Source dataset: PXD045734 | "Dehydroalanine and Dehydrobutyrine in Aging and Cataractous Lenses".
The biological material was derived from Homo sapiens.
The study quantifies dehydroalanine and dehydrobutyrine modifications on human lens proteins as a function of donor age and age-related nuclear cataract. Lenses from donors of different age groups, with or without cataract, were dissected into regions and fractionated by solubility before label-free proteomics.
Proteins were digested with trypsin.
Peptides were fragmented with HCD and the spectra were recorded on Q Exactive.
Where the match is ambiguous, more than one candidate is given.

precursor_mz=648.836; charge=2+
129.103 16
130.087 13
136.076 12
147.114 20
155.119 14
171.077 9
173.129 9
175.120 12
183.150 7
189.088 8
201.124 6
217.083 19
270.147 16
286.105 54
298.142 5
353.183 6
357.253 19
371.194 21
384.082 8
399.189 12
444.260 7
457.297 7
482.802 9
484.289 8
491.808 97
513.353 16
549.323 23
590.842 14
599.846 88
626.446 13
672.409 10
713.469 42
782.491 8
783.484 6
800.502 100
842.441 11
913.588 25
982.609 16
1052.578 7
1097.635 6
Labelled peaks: 147.114 (y1) | 357.253 (y3) | 513.353 (y4) | 713.469 (y6) | 800.502 (y7) | 913.588 (y8) | 457.297 (y8++) | 217.083 (b2) | 384.082 (b3) | 129.103 (y1-H2O) | 130.087 (y1-NH3) | 782.491 (y7-H2O) | 982.609 (y9-H3PO4) | 491.808 (y9-H3PO4++) | 1097.635 (y10-H3PO4) | 549.323 (y10-H3PO4++) | 286.105 (b3-H3PO4) | 399.189 (b4-H3PO4) | 842.441 (b8-H3PO4) | 1052.578 (b10-H3PO4) | 189.088 (a2) | 599.846 (prec-H3PO4++) | 173.129 (internal LS-CO) | 201.124 (internal LS) | 444.260 (internal SSLR)
Ranking:
1. TDS[Phospho]LSSLRPIK 99%
Modifications: phosphorylation on S3
Chemical formula: C52H94N15O21P
Bond coverage: 7 of 10
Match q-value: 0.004
From protein: Beta-crystallin B2 (CRYBB2, P43320)
Taxon: Homo sapiens
Precursor neutral mass: 1295.657 Da
Residues the ladder does not order: T1-D2, S6-L7, P9-I10